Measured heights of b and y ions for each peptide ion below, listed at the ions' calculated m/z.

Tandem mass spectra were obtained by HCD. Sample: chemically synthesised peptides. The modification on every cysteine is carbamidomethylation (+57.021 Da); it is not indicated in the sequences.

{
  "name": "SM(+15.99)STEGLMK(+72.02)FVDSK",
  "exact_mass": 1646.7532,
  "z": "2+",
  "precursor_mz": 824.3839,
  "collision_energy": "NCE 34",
  "ms2": [[235.07, 100, "b2"], [1096.57, 90, "y9"], [595.31, 90, "y5"], [234.14, 71, "y2"], [926.47, 70, "y7"], [349.17, 65, "y3"], [795.42, 64, "y6"], [1413.69, 62, "y12"], [1225.61, 38, "y10"], [448.24, 37, "y4"], [147.11, 31, "y1"], [1326.66, 28, "y11"], [322.11, 21, "b3"], [1039.55, 18, "y8"], [722.30, 6, "b7"], [613.31, 6, "y10²⁺"]]
}

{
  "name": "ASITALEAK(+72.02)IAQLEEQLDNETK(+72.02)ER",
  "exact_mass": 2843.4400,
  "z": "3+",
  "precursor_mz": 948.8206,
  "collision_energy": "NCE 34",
  "ms2": [[963.44, 100, "y7"], [1076.52, 58, "y8"], [848.41, 55, "y6"], [605.33, 41, "y4"], [1462.67, 39, "y11"], [1333.62, 36, "y10"], [1204.58, 35, "y9"], [175.12, 24, "y1"], [304.16, 22, "y2"], [272.16, 21, "b3"], [504.28, 21, "y3"], [734.37, 20, "y5"], [1575.75, 19, "y12"], [686.37, 18, "b7"], [957.53, 15, "b9"], [373.21, 14, "b4"], [444.25, 13, "b5"], [757.41, 11, "b8"], [1774.85, 11, "y14"], [557.33, 10, "b6"], [1070.61, 8, "b10"], [1703.81, 6, "y13"], [1141.65, 5, "b11"], [482.22, 5, "y7²⁺"], [159.08, 4, "b2"], [941.51, 3, "b17²⁺"], [756.42, 2, "b14²⁺"], [1887.93, 2, "y15"], [479.27, 2, "b9²⁺"], [1269.70, 2, "b12"], [303.17, 1, "y4²⁺"]]
}

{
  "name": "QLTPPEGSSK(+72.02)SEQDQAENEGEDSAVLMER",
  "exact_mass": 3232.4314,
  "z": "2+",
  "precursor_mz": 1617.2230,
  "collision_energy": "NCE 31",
  "ms2": [[1446.13, 100, "y26²⁺"], [647.35, 25, "y5"], [548.29, 22, "y4"], [175.12, 14, "y1"], [304.16, 11, "y2"], [343.20, 11, "b3"], [1349.60, 11, "y12"], [1235.56, 11, "y11"], [805.42, 11, "y7"], [435.20, 9, "y3"], [1549.68, 8, "y14"], [920.45, 8, "y8"], [242.15, 6, "b2"], [810.40, 6, "b8"], [1684.77, 4, "b15"], [1106.51, 4, "y10"], [1677.74, 4, "y15"], [1478.64, 3, "y13"], [1397.60, 3, "y25²⁺"], [1097.55, 3, "b10"], [842.89, 2, "b15²⁺"], [718.39, 2, "y6"], [1920.82, 2, "y17"], [1049.49, 2, "y9"], [1496.65, 1, "y27²⁺"], [723.37, 1, "b7"]]
}

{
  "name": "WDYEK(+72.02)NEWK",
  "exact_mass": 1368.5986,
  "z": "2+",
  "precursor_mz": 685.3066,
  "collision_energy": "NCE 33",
  "ms2": [[1068.50, 100, "y7"], [1183.53, 87, "y8"], [776.39, 77, "y5"], [905.44, 61, "y6"], [333.19, 59, "y2"], [302.11, 56, "b2"], [576.28, 41, "y4"], [147.11, 34, "y1"], [462.23, 16, "y3"], [465.18, 6, "b3"], [1037.42, 5, "b7"], [1223.50, 3, "b8"]]
}

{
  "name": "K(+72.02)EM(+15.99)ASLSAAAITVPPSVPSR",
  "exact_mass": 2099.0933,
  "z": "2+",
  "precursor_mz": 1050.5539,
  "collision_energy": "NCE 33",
  "ms2": [[739.41, 100, "y7"], [175.12, 39, "y1"], [1352.75, 26, "y14"], [939.53, 22, "y9"], [262.15, 16, "y2"], [1052.61, 16, "y10"], [1123.65, 16, "y11"], [1194.68, 15, "y12"], [359.20, 14, "y3"], [477.20, 13, "b3"], [330.17, 9, "b2"], [1465.84, 8, "y15"], [1265.72, 8, "y13"]]
}

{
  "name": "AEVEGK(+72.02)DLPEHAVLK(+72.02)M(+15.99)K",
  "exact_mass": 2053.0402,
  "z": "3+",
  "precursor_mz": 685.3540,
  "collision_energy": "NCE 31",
  "ms2": [[201.09, 100, "b2"], [813.43, 31, "y13²⁺"], [877.95, 23, "y14²⁺"], [570.81, 19, "y9²⁺"], [1140.61, 18, "y9"], [300.16, 17, "b3"], [294.15, 14, "y2"], [684.86, 14, "y11²⁺"], [627.35, 13, "y10²⁺"], [927.49, 12, "y15²⁺"], [607.35, 10, "y4"], [494.26, 9, "y3"], [706.42, 8, "y5"], [777.45, 6, "y6"], [147.11, 5, "y1"], [784.92, 4, "y12²⁺"], [429.20, 4, "b4"], [457.76, 3, "y7²⁺"], [914.51, 3, "y7"], [1253.69, 2, "y10"], [1043.56, 1, "y8"], [1368.72, 1, "y11"], [801.36, 1, "b7"], [914.45, 1, "b8"], [506.25, 1, "b9²⁺"], [724.36, 1, "b13²⁺"], [1011.50, 1, "b9"], [992.01, 1, "y16²⁺"], [1277.60, 1, "b11"]]
}

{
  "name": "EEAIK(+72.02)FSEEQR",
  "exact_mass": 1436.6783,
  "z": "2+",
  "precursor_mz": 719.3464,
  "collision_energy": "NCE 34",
  "ms2": [[995.48, 100, "y7"], [795.36, 95, "y6"], [648.29, 48, "y5"], [175.12, 36, "y1"], [1108.56, 28, "y8"], [330.13, 26, "b3"], [259.09, 24, "b2"], [1179.60, 17, "y9"], [303.18, 16, "y2"], [432.22, 8, "y3"], [561.26, 7, "y4"], [498.24, 6, "y7²⁺"], [877.43, 4, "b7"], [443.21, 3, "b4"]]
}

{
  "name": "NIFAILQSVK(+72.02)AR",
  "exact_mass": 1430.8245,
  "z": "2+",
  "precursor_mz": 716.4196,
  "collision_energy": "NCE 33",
  "ms2": [[873.52, 100, "y7"], [1204.70, 68, "y10"], [228.13, 58, "b2"], [760.43, 58, "y6"], [1057.64, 57, "y9"], [986.60, 50, "y8"], [375.20, 47, "b3"], [632.37, 40, "y5"], [446.24, 35, "b4"], [175.12, 34, "y1"], [559.32, 12, "b5"], [446.27, 12, "y3"], [545.34, 12, "y4"], [246.16, 11, "y2"]]
}

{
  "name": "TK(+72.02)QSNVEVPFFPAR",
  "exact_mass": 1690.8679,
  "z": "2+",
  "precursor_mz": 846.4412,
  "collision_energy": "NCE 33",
  "ms2": [[734.40, 100, "y6"], [962.51, 52, "y8"], [1262.65, 47, "y11"], [1390.71, 40, "y12"], [302.17, 37, "b2"], [833.47, 29, "y7"], [343.21, 28, "y3"], [1061.58, 19, "y9"], [1175.62, 19, "y10"], [430.23, 16, "b3"], [175.12, 15, "y1"], [490.28, 7, "y4"], [730.37, 7, "b6"], [517.26, 3, "b4"], [637.35, 3, "y5"], [958.48, 3, "b8"], [859.42, 2, "b7"], [631.30, 2, "b5"], [246.16, 2, "y2"]]
}

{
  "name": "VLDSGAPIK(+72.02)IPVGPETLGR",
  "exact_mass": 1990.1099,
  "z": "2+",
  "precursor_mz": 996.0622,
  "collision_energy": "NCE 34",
  "ms2": [[925.51, 100, "y9"], [1448.85, 24, "y13"], [1038.59, 16, "y10"], [729.39, 14, "y7"], [1238.71, 13, "y11"], [446.27, 7, "y4"], [175.12, 5, "y1"], [213.16, 5, "b2"], [543.28, 5, "b6"], [672.37, 4, "y6"], [328.19, 4, "b3"], [232.14, 3, "y2"], [828.46, 3, "y8"], [472.24, 3, "b5"], [345.22, 3, "y3"], [1351.79, 2, "y12"], [640.33, 1, "b7"], [753.41, 1, "b8"]]
}